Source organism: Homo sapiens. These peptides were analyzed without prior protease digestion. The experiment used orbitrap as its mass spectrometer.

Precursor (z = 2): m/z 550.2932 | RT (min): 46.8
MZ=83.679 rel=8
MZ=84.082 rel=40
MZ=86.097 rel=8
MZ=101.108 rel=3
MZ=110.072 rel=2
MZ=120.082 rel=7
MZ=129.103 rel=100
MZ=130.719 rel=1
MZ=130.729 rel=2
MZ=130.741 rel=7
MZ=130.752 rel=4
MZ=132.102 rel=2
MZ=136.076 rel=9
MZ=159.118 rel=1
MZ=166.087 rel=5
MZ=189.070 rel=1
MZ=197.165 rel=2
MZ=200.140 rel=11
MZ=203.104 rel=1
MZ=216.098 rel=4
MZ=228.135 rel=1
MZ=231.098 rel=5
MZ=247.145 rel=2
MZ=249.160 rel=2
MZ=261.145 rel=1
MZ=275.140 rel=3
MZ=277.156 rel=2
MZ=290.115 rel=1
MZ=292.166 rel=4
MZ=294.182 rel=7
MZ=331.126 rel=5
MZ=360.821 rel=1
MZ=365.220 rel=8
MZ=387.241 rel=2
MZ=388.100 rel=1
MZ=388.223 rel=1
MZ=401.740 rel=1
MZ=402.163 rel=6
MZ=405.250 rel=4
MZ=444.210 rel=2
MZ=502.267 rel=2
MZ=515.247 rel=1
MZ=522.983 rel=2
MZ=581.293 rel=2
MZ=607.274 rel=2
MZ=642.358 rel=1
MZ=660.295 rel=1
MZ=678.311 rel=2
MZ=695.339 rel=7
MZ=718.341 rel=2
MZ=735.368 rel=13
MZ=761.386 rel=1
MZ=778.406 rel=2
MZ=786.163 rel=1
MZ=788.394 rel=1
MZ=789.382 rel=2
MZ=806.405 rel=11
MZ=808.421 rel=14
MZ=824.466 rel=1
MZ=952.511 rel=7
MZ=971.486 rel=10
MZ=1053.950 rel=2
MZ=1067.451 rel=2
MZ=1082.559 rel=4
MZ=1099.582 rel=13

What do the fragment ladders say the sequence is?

The neutral mass calculated from the precursor m/z 550.2932 and charge 2+ is 1098.572 Da.

y series (read from the C-terminus; start 19.018, water plus a proton):
y1 166.087: +147.069 = F
y2 294.182: +128.095 = K
y3 365.220: +71.038 = A
y5 581.293: +216.073 = maybe D + T, or E + S; order not shown
y6 695.339: +114.046 = N
y7 808.421: +113.082 = L/I
y8 971.486: +163.065 = Y
What remains between the final y ion and the whole peptide (MH+)? 128.09 = K

b series (read from the N-terminus; start 1.007, a proton):
b2 292.166: +291.159 = maybe K + Y; order not shown
b3 405.250: +113.084 = L/I
b(n) 735.368: +330.118 = a gap, not read here
b(n) 806.405: +71.037 = A
MH+ - H2O - last b ion: 275.16 = maybe F + K; order not shown

These steps get as far as KYLN<216.073>AKF, leaving the gaps open. L stands for leucine or isoleucine, which have the same mass.

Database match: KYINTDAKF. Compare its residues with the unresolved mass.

TD accounts for the 216.073 gap (calc. 216.075).
The whole peptide comes to 1098.571 Da, against 1098.572 measured.

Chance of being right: 99%
Identified fragments:
84.082  K-NH3 immonium
86.097  L/I immonium
101.108  a1
120.082  F immonium
136.076  Y immonium
166.087  y1
275.140  b2-NH3
277.156  y2-NH3
292.166  b2
294.182  y2
331.126  internal NTD
365.220  y3
387.241  b3-H2O
388.223  b3-NH3
402.163  internal NTDA
405.250  b3
444.210  internal INTD
502.267  b4-NH3
581.293  y5
678.311  y6-NH3
695.339  y6
718.341  b6-NH3
735.368  b6
778.406  a7
788.394  b7-H2O
789.382  b7-NH3
806.405  b7
808.421  y7
971.486  y8
1099.582  precursor